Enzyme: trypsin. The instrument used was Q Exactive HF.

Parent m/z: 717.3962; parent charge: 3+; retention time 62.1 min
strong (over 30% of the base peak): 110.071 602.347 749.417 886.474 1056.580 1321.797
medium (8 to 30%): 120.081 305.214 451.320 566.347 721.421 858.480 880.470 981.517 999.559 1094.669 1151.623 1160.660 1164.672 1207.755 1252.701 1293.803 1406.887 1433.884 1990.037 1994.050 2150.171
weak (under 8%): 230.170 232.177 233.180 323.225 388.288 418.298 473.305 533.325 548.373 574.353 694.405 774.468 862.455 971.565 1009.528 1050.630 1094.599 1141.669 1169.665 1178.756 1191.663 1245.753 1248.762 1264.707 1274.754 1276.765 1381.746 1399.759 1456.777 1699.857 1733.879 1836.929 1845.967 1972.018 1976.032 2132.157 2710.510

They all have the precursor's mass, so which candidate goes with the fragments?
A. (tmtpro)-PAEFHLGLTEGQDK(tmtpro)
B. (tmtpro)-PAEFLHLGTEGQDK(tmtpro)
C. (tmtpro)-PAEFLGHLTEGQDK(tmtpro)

A; (tmtpro)-PAEFHLGLTEGQDK(tmtpro).

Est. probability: 0.99
Fragment ions:
immonium H 110.071
immonium F 120.081
tag ion 305.214
y1 451.320
b2 473.305
y2 566.347
a3 574.353
b3 602.347
y3 694.405
a4 721.421
b4 749.417
a5 858.480
y5-H2O 862.455
y5 880.470
b5 886.474
a6 971.565
y6 981.517
b6 999.559
b7 1056.580
y7 1094.599
a8 1141.669
y8 1151.623
b8 1169.665
b9-H2O 1252.701
y9 1264.707
b10-H2O 1381.746
b10 1399.759
b11 1456.777
b13 1699.857
parent 2150.171